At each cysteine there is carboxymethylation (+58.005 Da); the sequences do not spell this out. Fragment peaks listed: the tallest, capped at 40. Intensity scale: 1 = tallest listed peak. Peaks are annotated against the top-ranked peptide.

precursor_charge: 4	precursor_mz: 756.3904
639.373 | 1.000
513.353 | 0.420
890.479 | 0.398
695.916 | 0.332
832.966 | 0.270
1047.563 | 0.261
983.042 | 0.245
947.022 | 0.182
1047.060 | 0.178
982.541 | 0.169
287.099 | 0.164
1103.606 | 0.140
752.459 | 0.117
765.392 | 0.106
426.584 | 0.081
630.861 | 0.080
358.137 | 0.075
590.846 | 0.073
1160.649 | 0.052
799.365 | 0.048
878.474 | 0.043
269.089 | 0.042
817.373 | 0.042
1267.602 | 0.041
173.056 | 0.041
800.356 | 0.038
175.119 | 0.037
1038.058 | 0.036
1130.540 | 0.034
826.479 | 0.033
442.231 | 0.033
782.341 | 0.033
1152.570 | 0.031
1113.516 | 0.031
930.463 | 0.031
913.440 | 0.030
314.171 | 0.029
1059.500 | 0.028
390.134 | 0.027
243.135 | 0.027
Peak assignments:
* 175.119 = y1
* 513.353 = y4
* 826.479 = y7
* 590.846 = y10++
* 639.373 = y11++
* 426.584 = y11+++
* 695.916 = y12++
* 752.459 = y13++
* 832.966 = y14++
* 890.479 = y15++
* 947.022 = y16++
* 982.541 = y17++
* 1047.060 = y18++
* 1103.606 = y19++
* 173.056 = b2
* 287.099 = b3
* 358.137 = b4
* 817.373 = b9
* 930.463 = b10
* 1059.500 = b11
* 1130.540 = b12
* 630.861 = y11-NH3++
* 1038.058 = y18-H2O++
* 269.089 = b3-H2O
* 799.365 = b9-H2O
* 1113.516 = b12-NH3
* 243.135 = int(LE)
* 314.171 = int(LEA)
* 390.134 = int(LDC)
* 442.231 = int(PTDK)
* 983.042 = y17++ 13C
* 1047.563 = y18++ 13C
Ranked matches:
  DGNASGTTLLEALDCILPPTRPTDKPLR (firm, 99%)
Elemental formula: C129H216N36O45S | Calculated monoisotopic mass: 3021.5441 Da | Precursor error: -3.8 ppm | Matched intensity: 93% | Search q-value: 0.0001

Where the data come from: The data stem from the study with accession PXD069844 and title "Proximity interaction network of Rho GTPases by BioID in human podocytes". Taxon: Homo sapiens. Sample conditions: material: immortalized podocytes, streptavidin pulldown. The peptides result from digestion with trypsin. Instrument for these spectra: Orbitrap Fusion.